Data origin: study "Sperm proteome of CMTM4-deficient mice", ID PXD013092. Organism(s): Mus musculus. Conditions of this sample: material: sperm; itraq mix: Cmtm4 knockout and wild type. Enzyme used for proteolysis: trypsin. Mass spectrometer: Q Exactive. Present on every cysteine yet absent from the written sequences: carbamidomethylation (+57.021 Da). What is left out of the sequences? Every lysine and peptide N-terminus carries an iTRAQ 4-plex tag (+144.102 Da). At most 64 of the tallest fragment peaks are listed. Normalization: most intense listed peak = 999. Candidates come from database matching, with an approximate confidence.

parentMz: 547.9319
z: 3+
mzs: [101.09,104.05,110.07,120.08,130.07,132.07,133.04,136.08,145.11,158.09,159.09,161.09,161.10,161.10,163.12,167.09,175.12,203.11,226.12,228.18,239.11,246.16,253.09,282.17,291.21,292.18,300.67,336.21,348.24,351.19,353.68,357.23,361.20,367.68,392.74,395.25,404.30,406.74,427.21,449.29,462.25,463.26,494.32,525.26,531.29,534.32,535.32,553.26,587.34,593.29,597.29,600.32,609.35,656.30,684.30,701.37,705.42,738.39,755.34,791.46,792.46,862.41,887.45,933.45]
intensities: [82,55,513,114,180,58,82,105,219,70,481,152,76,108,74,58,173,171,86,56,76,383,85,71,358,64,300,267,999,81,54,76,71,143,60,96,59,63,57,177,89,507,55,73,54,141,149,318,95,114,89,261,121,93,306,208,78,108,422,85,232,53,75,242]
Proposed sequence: FTCMAWTHDGK
Confidence in the match: confident, 99%
Molecular formula: C67[13C]6H108N18[15N]2O19S2
Matched intensity: 55%
Protein match: Prolyl endopeptidase (Prep, Q9QUR6)
Protein positions: 173-183
Species: Mus musculus
Peak labels:
imm M 104.05
imm H 110.07
imm F 120.08
imm C(cam) 133.04
tag ion 145.11
imm W 159.09
int TH 239.11
int HD 253.09
y1 291.21
b1 292.18
y4(2+) 300.67
y2 348.24
y5(2+) 351.19
y3 463.26
a3 525.26
b3 553.26
y4 600.32
a4 656.30
b4 684.30
y5 701.37
b5 755.34
y6 887.45